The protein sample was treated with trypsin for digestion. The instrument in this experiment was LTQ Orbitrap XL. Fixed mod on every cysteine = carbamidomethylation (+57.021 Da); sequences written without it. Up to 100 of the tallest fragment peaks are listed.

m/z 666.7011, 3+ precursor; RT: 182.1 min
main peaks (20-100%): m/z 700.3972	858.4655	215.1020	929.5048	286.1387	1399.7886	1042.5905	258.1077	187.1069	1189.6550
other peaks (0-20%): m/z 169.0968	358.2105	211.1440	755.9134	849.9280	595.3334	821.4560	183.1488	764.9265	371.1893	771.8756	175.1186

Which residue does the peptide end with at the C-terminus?
Residue: arginine (R).

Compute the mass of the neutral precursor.
The neutral mass is 1997.081 Da, from (m/z − 1.00728) × 3.

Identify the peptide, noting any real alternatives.
VDAALEPLFIAPSKELER
Confidence: high

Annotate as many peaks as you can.
int(AP): 169.0968
y1: 175.1186
int(PL-CO): 183.1488
a2: 187.1069
int(PL): 211.1440
b2: 215.1020
int(DAA): 258.1077
b3: 286.1387
int(PLF): 358.2105
int(DAAL): 371.1893
y10++: 595.3334
y12++: 700.3972
y13-H2O++: 755.9134
y13++: 764.9265
y14++: 821.4560
y7: 858.4655
y8: 929.5048
y9: 1042.5905
y10: 1189.6550
y12: 1399.7886

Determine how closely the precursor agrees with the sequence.
theoretical_mz=666.7017; error=-0.9 ppm.

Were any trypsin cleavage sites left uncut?
Missed after K14; count 1.

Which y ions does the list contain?
y1, y7, y8, y9, y10, y12, y13 and y14.

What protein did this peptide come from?
Farnesyl diphosphate synthase (ispA, Q88QG6), residues 13 to 30.